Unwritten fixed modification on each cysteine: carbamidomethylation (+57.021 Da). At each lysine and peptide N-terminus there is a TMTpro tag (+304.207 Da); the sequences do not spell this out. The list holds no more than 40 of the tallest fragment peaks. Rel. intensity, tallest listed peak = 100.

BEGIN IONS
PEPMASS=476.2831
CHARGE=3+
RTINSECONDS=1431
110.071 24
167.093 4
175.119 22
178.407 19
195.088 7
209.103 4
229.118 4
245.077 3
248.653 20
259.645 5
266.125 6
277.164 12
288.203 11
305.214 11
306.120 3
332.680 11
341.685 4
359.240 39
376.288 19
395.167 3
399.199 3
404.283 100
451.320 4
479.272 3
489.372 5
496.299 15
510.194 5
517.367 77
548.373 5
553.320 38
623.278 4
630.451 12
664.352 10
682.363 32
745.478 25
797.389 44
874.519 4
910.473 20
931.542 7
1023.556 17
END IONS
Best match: VILDEGHAIR - 0.99
Mods: only the fixed ones
Cleavages seen: 9 of 9
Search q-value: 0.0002
Protein's organism: Homo sapiens
Observed mass: 1425.827 Da
Order taken from the database: none
Ions assigned: immonium H = 110.071 | int(GH-CO) = 167.093 | y1 = 175.119 | int(GH) = 195.088 | int(HA) = 209.103 | int(LD) = 229.118 | int(DE) = 245.077 | y4++ = 248.653 | int(GHA) = 266.125 | y5++ = 277.164 | y2 = 288.203 | whole tag = 305.214 | y6-H2O++ = 332.680 | y6++ = 341.685 | y3 = 359.240 | a1 = 376.288 | int(EGHA) = 395.167 | y7++ = 399.199 | b1 = 404.283 | y4-NH3 = 479.272 | a2 = 489.372 | y4 = 496.299 | b2 = 517.367 | y5 = 553.320 | b3 = 630.451 | y6-H2O = 664.352 | y6 = 682.363 | b4 = 745.478 | y7 = 797.389 | b5 = 874.519 | y8 = 910.473 | b6 = 931.542 | y9 = 1023.556

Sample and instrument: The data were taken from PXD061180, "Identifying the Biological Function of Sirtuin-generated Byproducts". Taxonomy: Homo sapiens. Sample conditions: strain: HCT116; material: cell lysate; extract: soluble fraction after 48-58 °C heat gradient; multiplexed treatments: water control, O-acetyl-ADP-ribose, ADP-ribose, nicotinamide, NAD, AMP (1 mM each). Protease: trypsin. MS instrument: Orbitrap Fusion Lumos | fragmentation: HCD.